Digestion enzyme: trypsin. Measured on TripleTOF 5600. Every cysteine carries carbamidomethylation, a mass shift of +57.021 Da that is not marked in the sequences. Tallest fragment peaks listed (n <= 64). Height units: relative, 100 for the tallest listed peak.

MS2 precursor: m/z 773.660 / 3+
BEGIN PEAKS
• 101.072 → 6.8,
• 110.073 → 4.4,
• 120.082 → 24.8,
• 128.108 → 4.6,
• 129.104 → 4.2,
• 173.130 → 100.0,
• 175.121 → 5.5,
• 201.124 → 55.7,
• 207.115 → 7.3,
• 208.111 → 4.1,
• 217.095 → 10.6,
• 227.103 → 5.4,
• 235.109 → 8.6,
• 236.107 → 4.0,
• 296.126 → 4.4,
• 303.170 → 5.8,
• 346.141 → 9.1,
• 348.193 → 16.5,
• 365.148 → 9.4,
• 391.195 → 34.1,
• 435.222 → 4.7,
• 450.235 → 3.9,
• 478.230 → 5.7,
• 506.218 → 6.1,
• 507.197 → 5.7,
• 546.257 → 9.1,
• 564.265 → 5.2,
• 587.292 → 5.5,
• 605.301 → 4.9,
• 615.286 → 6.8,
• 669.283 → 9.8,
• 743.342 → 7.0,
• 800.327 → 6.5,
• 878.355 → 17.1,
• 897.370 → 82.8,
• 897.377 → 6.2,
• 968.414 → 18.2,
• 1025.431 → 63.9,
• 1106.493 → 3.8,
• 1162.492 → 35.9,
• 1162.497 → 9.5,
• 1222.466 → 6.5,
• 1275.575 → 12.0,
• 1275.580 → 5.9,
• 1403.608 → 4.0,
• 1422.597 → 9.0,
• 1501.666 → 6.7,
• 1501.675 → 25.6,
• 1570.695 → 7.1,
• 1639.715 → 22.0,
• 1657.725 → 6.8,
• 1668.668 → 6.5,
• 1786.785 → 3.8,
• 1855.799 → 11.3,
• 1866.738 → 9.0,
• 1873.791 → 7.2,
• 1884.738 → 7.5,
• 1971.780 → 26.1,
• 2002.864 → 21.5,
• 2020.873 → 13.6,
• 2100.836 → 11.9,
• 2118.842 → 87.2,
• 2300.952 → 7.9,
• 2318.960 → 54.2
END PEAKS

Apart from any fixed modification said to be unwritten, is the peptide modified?
Yes, the following: phosphorylation on S7.

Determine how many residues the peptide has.
It has 20 residues.

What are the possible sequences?
TVFSESS(+79.97)PELHGAPMYDSER
P(correct): 0.95
Alternative assignments: nothing close

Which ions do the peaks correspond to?
y1 = 175.121; y3 = 391.195; y4 = 506.218; y5 = 669.283; y6 = 800.327; y7 = 897.377; y8 = 968.414; y9 = 1025.431; y10 = 1162.492; y11 = 1275.580; y13 = 1501.675; y14 = 1668.668; y15 2+ = 878.355; y16 = 1884.738; y17 = 1971.780; y18 = 2118.842; b2 = 201.124; b3 = 348.193; b4 = 435.222; b5 = 564.265; b13 = 1422.597; y14-H3PO4 = 1570.695; y15-H3PO4 = 1657.725; y16-H3PO4 = 1786.785; y16-H2O = 1866.738; y17-H3PO4 = 1873.791; y18-H3PO4 = 2020.873; y18-H2O = 2100.836; b5-H2O = 546.257; a2 = 173.130; prec = 2318.960; internal FS-CO = 207.115; internal FS-H2O = 217.095; internal PE = 227.103; internal FS = 235.109; internal PELHGA = 605.301; immonium H = 110.073; immonium F = 120.082

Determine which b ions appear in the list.
b2, b3, b4, b5 and b13.

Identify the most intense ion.
That's a2 at m/z 173.130, in other words the first 2 residues (TV), charge 1+, minus CO.

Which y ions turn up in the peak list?
y1, y3, y4, y5, y6, y7, y8, y9, y10, y11, y13, y14, y15, y16, y17 and y18.

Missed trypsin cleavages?
The peptide contains none.